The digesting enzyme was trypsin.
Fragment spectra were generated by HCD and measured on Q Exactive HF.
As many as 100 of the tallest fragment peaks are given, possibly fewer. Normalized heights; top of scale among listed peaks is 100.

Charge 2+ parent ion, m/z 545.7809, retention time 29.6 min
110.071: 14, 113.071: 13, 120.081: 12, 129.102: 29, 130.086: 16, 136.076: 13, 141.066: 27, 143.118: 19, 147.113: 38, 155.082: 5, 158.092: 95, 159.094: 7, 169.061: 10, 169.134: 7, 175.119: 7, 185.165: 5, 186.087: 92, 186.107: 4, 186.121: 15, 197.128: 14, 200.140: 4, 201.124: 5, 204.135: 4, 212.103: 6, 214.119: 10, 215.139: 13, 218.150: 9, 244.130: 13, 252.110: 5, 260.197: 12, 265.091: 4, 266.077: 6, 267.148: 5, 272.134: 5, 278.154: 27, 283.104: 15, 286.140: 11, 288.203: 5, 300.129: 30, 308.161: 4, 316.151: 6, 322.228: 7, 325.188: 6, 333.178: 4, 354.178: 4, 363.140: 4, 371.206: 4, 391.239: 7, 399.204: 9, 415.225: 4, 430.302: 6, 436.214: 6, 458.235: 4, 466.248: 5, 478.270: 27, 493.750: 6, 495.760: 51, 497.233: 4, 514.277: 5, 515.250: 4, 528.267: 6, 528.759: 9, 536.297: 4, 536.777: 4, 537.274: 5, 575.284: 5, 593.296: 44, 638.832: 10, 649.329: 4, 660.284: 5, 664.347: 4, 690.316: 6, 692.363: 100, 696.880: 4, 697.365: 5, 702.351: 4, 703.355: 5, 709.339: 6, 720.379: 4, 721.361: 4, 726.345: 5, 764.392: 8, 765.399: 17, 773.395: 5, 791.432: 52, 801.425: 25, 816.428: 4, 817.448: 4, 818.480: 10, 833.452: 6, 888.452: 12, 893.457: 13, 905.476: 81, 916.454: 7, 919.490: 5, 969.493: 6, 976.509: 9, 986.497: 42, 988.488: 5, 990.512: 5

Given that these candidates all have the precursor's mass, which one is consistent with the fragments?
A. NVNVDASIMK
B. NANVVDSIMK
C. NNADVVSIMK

Answer B: NANVVDSIMK.

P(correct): 0.99
Annotation: 692.363 [y6], 158.092 [a2], 186.087 [b2], 905.476 [y8], 791.432 [y7], 593.296 [y5], 147.113 [y1], 300.129 [b3], 129.102 [y1-H2O], 278.154 [y2], 478.270 [y4], 130.086 [y1-NH3], 283.104 [b3-NH3], 888.452 [y8-NH3], 169.061 [b2-NH3], 214.119 [NV internal], 976.509 [y9], 399.204 [b4], 159.094 [a2 13C], 391.239 [y3], 316.151 [DSI internal], 537.274 [parent-NH3^2], 272.134 [a3], 575.284 [y5-H2O], 201.124 [SI internal], 371.206 [a4], 536.777 [parent-H2O^2]